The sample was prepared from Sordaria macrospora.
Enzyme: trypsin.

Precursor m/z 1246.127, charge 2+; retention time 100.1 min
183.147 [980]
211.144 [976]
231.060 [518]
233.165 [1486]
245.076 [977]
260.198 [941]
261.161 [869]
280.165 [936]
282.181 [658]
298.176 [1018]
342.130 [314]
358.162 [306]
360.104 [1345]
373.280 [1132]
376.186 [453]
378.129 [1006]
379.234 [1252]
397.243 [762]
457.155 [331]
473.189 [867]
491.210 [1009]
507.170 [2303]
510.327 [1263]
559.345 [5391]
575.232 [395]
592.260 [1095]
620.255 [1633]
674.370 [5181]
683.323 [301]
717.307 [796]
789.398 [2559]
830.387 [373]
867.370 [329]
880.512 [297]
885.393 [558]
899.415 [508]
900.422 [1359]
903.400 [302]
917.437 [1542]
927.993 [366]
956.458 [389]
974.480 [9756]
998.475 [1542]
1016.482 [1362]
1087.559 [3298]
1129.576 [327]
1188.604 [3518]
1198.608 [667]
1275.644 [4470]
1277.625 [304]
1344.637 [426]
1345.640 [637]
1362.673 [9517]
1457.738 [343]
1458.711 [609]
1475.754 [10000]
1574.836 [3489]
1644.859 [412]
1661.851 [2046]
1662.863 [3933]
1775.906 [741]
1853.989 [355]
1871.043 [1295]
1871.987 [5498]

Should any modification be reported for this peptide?
Yes. Modification list: deamidation on N18.

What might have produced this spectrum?
IFDDEPLSVLSSTIGQDN(+0.98)GEILK (99%)

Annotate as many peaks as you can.
183.147 int PL-CO, 211.144 int PL, 231.060 int DD, 233.165 a2, 245.076 int DE, 260.198 y2, 261.161 b2, 280.165 int PLS-H2O, 298.176 int PLS, 342.130 int DEP, 360.104 int DDE, 373.280 y3, 376.186 b3, 378.129 int FDD, 397.243 int PLSV, 457.155 int DDEP, 491.210 b4, 507.170 int FDDE, 510.327 int PLSVL, 559.345 y5, 592.260 a5, 620.255 b5, 674.370 y6, 717.307 b6, 789.398 y7, 830.387 b7, 899.415 b8-H2O, 900.422 y8-NH3, 917.437 b8, 927.993 y18-NH3++, 956.458 y9-H2O, 974.480 y9, 998.475 b9-H2O, 1016.482 b9, 1087.559 y10, 1129.576 b10, 1188.604 y11, 1198.608 b11-H2O, 1275.644 y12, 1345.640 y13-NH3, 1362.673 y13, 1457.738 y14-H2O, 1458.711 y14-NH3, 1475.754 y14, 1574.836 y15, 1661.851 y16, 1662.863 y16 iso1, 1853.989 y18-H2O, 1871.987 y18